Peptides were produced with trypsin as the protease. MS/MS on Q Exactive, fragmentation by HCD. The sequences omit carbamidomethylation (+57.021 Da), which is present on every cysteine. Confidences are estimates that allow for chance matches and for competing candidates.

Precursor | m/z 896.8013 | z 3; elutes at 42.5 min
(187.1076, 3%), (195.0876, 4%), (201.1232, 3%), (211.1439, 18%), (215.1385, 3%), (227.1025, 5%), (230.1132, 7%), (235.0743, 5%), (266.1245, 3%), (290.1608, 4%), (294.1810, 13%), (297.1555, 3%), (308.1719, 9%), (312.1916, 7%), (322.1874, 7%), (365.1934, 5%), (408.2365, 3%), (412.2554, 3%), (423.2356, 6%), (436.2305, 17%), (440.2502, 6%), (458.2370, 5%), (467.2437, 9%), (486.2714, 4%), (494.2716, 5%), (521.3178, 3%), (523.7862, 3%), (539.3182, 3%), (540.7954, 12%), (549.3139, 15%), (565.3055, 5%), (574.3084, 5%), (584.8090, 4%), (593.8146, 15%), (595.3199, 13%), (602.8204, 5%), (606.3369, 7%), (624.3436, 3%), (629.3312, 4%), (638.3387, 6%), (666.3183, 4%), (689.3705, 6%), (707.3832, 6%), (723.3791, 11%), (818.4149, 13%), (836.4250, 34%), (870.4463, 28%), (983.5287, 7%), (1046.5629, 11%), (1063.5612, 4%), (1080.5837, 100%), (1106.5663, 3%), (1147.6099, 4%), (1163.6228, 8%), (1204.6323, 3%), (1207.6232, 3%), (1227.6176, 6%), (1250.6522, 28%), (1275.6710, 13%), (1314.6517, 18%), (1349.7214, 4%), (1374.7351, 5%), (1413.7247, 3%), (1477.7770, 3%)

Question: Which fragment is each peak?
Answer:
int. VS: 187.1076
int. HG: 195.0876
int. PL: 211.1439
int. LT: 215.1385
int. EP: 227.1025
int. QT: 230.1132
int. SM[+15.9949]: 235.0743
int. HGA: 266.1245
b3-H2O: 290.1608
int. PLT-H2O: 294.1810
b3: 308.1719
int. PLT: 312.1916
y2: 322.1874
b4: 365.1934
a5: 408.2365
y3: 423.2356
b5: 436.2305
int. PLTGA: 440.2502
b10-H2O^2+: 458.2370
b10^2+: 467.2437
int. PIFQ: 486.2714
y4: 494.2716
a6: 521.3178
b11^2+: 523.7862
int. PLTGAV: 539.3182
y9^2+: 540.7954
b6: 549.3139
b12-H2O^2+: 565.3055
b12^2+: 574.3084
b13-H2O^2+: 593.8146
y5: 595.3199
b13^2+: 602.8204
b7: 606.3369
b14-H2O^2+: 629.3312
b14^2+: 638.3387
b8-H2O: 689.3705
b8: 707.3832
y6: 723.3791
b9-H2O: 818.4149
b9: 836.4250
y7: 870.4463
y8: 983.5287
b11: 1046.5629
y9-NH3: 1063.5612
y9: 1080.5837
b12: 1147.6099
y10-CH4SO: 1163.6228
b13: 1204.6323
y10: 1227.6176
y11-CH4SO: 1250.6522
b14: 1275.6710
y11: 1314.6517
y12-CH4SO: 1349.7214
b15: 1374.7351
y12: 1413.7247
y14-CH4SO: 1477.7770

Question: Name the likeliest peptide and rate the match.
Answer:
* AVHGALGTEPLTGAVSM[+15.9949]PIFQTATFR 99%

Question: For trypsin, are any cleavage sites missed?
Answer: No, none.

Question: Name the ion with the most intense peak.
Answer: m/z: 1080.5837 | Ion: y9 | Description: the last 9 residues (PIFQTATFR), charge 1+

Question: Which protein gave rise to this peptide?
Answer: Cys/Met metabolism PLP-dependent enzyme (mccB, C7GD73), residues 22 to 47.